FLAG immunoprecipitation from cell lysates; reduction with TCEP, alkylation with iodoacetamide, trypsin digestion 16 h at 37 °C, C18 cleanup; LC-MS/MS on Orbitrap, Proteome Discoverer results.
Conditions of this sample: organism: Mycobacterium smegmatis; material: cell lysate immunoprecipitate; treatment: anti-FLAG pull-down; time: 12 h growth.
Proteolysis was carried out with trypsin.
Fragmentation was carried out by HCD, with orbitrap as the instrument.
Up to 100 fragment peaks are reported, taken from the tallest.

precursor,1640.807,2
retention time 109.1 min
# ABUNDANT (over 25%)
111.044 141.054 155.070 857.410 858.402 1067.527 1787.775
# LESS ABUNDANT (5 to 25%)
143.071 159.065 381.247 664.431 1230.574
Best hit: LGIPVIAILDTNC[+57.0215]DPDEVDYPIPGNDDAIR
Estimated confidence: 60%
Next best: another sequence or form - 40%
Neutral mass: 3279.599 Da
Fragment assignments:
381.247 b(4)
664.431 b(7)
857.410 y(8)
1067.527 y(10)